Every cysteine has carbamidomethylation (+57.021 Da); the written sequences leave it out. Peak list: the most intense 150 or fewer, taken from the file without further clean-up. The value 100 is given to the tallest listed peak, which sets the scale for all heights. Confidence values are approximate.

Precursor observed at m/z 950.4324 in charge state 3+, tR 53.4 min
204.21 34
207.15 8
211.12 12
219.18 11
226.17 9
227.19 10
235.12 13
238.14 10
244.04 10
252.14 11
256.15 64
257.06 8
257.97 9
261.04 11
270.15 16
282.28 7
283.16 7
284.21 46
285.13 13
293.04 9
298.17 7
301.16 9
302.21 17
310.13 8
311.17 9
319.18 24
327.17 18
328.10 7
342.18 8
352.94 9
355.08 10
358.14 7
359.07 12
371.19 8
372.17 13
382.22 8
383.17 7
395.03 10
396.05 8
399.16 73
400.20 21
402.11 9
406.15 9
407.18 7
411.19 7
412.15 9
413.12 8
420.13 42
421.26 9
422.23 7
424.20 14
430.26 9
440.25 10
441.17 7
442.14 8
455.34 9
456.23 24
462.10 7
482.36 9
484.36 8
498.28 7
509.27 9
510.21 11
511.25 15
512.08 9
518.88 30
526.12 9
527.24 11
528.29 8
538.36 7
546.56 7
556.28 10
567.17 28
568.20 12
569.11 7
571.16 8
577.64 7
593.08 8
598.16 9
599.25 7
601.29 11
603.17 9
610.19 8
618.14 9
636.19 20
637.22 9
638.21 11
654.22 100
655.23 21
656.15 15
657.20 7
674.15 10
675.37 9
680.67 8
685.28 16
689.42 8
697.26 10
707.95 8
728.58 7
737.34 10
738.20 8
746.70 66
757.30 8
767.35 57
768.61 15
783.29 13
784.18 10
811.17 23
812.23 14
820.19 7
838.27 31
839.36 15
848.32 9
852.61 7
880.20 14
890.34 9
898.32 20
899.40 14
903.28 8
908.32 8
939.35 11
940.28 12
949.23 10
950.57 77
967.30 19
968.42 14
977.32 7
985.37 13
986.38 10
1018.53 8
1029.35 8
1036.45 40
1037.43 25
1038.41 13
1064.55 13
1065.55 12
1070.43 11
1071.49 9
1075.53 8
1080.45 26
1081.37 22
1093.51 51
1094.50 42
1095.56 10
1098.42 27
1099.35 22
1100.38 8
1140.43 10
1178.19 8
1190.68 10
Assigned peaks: 204.21 -> y2, 256.15 -> b4++, 284.21 -> y5++, 319.18 -> y3, 402.11 -> y4-H2O, 420.13 -> y4, 421.26 -> y4 isotope, 567.17 -> y5, 568.20 -> y5 isotope, 636.19 -> y6-H2O, 654.22 -> y6, 655.23 -> y6 isotope, 674.15 -> b5, 746.70 -> y14++, 767.35 -> y7, 811.17 -> b6 or y15++, 838.27 -> y8, 839.36 -> y8 isotope, 898.32 -> b7, 899.40 -> b7 isotope, 939.35 -> y9, 985.37 -> b8, 986.38 -> b8 isotope, 1018.53 -> y10-H2O, 1036.45 -> y10, 1037.43 -> y10 isotope, 1080.45 -> b9-H2O, 1081.37 -> b9-H2O isotope, 1093.51 -> y11, 1094.50 -> y11 isotope, 1098.42 -> b9 or b19++
Suggested sequence: AFYEYHSSLMEPWDGPTAISFTDGK - very strong
Modifications: none; Elemental formula: C131H181N29O41S; Error: +2.2 ppm; Bond coverage: 15 of 24; Source protein: Glutamate synthase [NADPH] large chain (gltA, P39812); Position in protein: 334-358; Organism: Bacillus subtilis; Precursor neutral mass: 2848.275 Da

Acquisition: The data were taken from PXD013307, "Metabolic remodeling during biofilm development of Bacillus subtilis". Sample species: Bacillus subtilis subsp. subtilis NCIB 3610 = ATCC 6051 = DSM 10. Sample conditions: strain: NCIB 3610; material: pellicle biofilm cells; time: 32 h. Enzyme: trypsin. Fragmentation was carried out by HCD. Fragment masses are of low resolution, good to about 0.5 m/z.